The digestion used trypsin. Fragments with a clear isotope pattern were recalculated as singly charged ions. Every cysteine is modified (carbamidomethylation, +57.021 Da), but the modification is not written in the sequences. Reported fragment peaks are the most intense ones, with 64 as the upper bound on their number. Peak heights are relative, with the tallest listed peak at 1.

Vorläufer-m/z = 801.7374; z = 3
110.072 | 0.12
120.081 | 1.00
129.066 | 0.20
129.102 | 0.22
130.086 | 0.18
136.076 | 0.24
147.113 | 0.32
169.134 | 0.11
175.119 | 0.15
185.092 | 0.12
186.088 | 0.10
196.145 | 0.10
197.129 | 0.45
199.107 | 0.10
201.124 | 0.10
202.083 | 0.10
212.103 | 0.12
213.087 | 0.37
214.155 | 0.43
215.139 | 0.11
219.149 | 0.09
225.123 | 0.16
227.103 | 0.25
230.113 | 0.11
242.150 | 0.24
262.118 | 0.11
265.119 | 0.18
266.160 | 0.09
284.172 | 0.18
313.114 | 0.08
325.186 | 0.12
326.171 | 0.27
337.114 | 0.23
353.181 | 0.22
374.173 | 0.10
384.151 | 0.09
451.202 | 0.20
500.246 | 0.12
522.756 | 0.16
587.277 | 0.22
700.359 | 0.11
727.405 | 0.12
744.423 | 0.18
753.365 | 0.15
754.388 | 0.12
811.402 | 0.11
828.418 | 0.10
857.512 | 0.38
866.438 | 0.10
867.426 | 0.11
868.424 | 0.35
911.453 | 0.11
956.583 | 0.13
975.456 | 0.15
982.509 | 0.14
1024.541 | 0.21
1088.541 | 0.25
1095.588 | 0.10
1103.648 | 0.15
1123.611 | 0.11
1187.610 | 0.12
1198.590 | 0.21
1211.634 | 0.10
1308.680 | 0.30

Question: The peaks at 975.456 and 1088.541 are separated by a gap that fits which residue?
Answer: The interval measures 113.085 and matches leucine or isoleucine (L/I), residue mass 113.084.

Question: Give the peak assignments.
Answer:
147.113,y1 +K
284.172,y2 +H
500.246,y4 +SE
587.277,y5 +S
700.359,y6 +L
828.418,y7 +Q
975.456,y8 +M(ox)
1088.541,y9 +L
1187.610,y10 +V
242.150,b2 +QI
129.102,y1-H2O
130.086,y1-NH3
266.160,y2-H2O
911.453,y8-CH4SO
1024.541,y9-CH4SO
1123.611,y10-CH4SO
225.123,b2-NH3
353.181,b3-NH3
866.438,b8-H2O
867.426,b8-NH3
1198.590,b11-H2O
214.155,a2
110.072,immonium H
120.081,immonium F

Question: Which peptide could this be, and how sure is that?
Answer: QIQSNAELFNAVLM(ox)QLSSEHK
Estimated confidence: very high
Runners-up: n/a

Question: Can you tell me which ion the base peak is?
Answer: Assignment for m/z 120.081: immonium F, i.e. the immonium ion of phenylalanine.

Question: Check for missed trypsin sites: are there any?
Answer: Zero missed sites.